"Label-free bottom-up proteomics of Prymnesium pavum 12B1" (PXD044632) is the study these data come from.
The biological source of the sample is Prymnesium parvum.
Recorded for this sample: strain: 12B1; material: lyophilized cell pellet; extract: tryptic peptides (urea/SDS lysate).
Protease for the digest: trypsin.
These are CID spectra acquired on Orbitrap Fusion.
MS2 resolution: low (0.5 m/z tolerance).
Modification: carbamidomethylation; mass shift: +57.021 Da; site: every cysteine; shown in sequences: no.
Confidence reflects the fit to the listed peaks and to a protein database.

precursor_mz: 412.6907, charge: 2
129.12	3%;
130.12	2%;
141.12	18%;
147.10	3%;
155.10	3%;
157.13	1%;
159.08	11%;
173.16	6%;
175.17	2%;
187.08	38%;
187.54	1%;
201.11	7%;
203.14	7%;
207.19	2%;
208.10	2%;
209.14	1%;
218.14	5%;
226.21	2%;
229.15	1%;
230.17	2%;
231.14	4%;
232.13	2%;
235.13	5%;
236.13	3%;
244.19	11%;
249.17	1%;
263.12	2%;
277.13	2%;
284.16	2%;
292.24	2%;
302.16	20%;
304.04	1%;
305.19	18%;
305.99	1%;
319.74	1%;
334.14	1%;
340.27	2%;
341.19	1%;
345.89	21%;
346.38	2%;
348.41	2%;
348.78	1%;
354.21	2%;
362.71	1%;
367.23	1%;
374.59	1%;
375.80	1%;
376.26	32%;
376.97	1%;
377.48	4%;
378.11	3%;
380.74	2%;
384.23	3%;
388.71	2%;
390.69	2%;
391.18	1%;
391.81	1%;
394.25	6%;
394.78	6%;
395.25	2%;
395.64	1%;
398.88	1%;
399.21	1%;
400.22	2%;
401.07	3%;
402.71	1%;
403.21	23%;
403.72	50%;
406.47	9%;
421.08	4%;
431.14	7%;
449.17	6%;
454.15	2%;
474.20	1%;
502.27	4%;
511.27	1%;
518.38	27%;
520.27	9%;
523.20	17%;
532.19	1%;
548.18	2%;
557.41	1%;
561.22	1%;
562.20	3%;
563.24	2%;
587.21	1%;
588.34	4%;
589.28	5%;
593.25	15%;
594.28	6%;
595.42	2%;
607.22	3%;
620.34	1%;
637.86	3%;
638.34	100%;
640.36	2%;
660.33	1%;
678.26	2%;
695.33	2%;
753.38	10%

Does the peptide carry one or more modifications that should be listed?
No.

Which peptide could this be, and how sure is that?
- ADDFASAK (confident)

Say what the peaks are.
129.12 y(1)-18; 147.10 y(1); 159.08 a(2); 187.08 b(2); 201.11 y(2)-17; 218.14 y(2); 284.16 b(3)-18; 302.16 b(3); 305.19 y(3); 376.26 y(4); 403.72 precursor-18(2+); 431.14 b(4)-18; 449.17 b(4); 502.27 b(5)-18; 520.27 b(5); 523.20 y(5); 589.28 b(6)-18; 607.22 b(6); 638.34 y(6); 678.26 b(7); 753.38 y(7)